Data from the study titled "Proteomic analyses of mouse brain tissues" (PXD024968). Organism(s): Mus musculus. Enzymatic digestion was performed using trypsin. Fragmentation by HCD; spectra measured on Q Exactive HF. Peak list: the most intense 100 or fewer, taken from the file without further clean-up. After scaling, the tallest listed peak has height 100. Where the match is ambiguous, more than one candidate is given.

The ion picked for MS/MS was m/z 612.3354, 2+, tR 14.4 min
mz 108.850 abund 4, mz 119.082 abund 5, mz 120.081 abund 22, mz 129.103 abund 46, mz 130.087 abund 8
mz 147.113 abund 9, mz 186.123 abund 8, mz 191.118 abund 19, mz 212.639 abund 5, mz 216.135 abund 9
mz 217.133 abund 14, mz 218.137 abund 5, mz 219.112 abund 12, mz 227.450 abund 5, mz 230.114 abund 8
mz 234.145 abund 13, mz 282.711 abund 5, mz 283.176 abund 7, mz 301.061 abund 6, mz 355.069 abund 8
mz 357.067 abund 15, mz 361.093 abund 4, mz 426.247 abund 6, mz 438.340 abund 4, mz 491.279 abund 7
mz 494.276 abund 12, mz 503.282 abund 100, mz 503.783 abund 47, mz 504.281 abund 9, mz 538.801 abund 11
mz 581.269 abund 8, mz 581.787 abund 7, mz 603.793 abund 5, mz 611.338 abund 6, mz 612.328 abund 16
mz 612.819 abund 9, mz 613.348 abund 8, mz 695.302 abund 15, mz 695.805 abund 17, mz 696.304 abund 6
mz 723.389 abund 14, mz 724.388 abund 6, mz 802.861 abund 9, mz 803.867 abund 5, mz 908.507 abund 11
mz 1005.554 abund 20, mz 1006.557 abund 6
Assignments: y1 = 147.113 | y2 = 234.145 | y7 = 723.389 | y8^2 = 426.247 | y9 = 908.507 | y10 = 1005.554 | y10^2 = 503.282 | y11^2 = 538.801 | b2 = 219.112 | y1-H2O = 129.103 | y1-NH3 = 130.087 | y2-H2O = 216.135 | y10-H2O^2 = 494.276 | a2 = 191.118 | internal GK = 186.123 | internal PGK = 283.176 | imm(F) = 120.081 | y10^2 iso1 = 503.783 | y10^2 iso2 = 504.281 | y7 iso1 = 724.388 | y10 iso1 = 1006.557
Candidate: FAPGKSTTTVSK (very high)
Mods: none; Calculated mass: 1222.6558 Da; Explained intensity: 66%; Bonds covered: 7 of 11; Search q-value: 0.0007; Taxon: Mus musculus; Observed mass: 1222.656 Da; Order taken from the database: S6-V10